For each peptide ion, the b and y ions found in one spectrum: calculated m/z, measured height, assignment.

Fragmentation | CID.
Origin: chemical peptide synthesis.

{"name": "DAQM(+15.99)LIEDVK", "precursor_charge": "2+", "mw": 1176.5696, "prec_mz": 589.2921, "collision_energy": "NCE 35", "mz": [187.071, 246.181, 302.171, 315.130, 361.208, 432.231, 462.165, 490.251, 496.260, 531.779, 575.249, 603.335, 688.333, 716.419, 817.376, 863.454, 932.403, 991.513, 1031.471], "intensity": [3, 23, 1, 8, 43, 1, 24, 100, 89, 11, 40, 55, 57, 39, 28, 53, 18, 8, 65], "assignment": ["b2", "y2", "y5(2+)", "b3", "y3", "y7(2+)", "b4", "y4", "y8(2+)", "y9(2+)", "b5", "y5", "b6", "y6", "b7", "y7", "b8", "y8", "b9"]}

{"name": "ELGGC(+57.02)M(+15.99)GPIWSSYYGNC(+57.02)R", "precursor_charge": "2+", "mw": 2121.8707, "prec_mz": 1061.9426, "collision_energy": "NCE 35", "mz": [300.155, 335.150, 357.177, 449.193, 506.214, 517.208, 653.288, 664.243, 669.277, 701.814, 721.264, 730.325, 803.842, 818.317, 832.341, 912.369, 919.373, 931.401, 1006.405, 1117.480, 1192.484, 1204.513, 1291.545, 1305.568, 1402.621, 1454.608, 1459.642, 1606.678, 1617.671, 1674.693, 1788.736, 1823.730, 1880.751, 1948.766], "intensity": [1, 5, 1, 6, 48, 1, 1, 3, 60, 1, 4, 1, 4, 2, 29, 13, 49, 22, 100, 18, 100, 8, 3, 2, 16, 5, 19, 3, 5, 1, 1, 1, 1, 1], "assignment": ["b3", "y2", "b4", "y3", "y4", "b5", "y10(2+)", "b6", "y5", "y11(2+)", "b7", "y12(2+)", "y13(2+)", "b8", "y6", "y15(2+)", "y7", "b9", "y8", "b10", "y9", "b11", "b12", "y10", "y11", "b13", "y12", "y13", "b14", "b15", "b16", "y15", "y16", "b17"]}

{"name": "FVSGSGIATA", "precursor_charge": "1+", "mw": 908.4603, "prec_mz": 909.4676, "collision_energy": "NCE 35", "mz": [262.140, 334.176, 375.224, 391.198, 432.245, 478.230, 519.277, 535.251, 576.299, 648.335, 663.331, 719.372, 762.399, 820.420], "intensity": [1, 1, 1, 3, 2, 4, 4, 11, 16, 97, 57, 100, 3, 96], "assignment": ["y3", "b3", "y4", "b4", "y5", "b5", "y6", "b6", "y7", "b7", "y8", "b8", "y9", "b9"]}